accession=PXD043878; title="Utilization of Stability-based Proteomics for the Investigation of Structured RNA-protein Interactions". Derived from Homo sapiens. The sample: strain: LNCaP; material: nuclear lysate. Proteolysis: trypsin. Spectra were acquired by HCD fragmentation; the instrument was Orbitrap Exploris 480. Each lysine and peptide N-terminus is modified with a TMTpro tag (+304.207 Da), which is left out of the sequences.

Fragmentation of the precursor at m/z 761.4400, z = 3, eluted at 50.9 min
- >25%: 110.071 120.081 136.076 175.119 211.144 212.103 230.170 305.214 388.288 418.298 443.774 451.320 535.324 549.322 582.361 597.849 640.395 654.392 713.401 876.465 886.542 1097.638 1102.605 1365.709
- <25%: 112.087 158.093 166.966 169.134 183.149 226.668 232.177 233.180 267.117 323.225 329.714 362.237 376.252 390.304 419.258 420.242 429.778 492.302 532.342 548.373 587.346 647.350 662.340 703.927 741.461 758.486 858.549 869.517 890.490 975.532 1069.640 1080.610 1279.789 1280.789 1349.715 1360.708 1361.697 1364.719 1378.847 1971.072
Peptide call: RTPVQPNPIVYMMK
Confidence: near certain
Chemical formula: C91[13C]14H174N22[15N]4O25S2
Calculated monoisotopic mass: 2281.2936 Da
Precursor error: +2.0 ppm
Share of listed intensity explained: 44%
Backbone bonds with an ion: 10 of 13
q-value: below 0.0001
Protein match: NADH dehydrogenase [ubiquinone] 1 beta subcomplex subunit 10 (NDUFB10, O96000)
Organism: Homo sapiens
Neutral mass: 2281.298 Da
Ion assignments: b7++ at 549.322 | y1 at 451.320 | whole tag at 305.214 | y4 at 876.465 | imm. Y at 136.076 | b8++ at 597.849 | y2 at 582.361 | b7 at 1097.638 | b9++ at 654.392 | b5++ at 443.774 | b5 at 886.542 | y3 at 713.401 | a5 at 858.549 | y5 at 975.532 | b10++ at 703.927 | b6++ at 492.302 | b5-NH3 at 869.517 | b4-NH3 at 741.461 | b4 at 758.486 | imm. R-NH3 at 112.087 | b7-NH3 at 1080.610 | a7 at 1069.640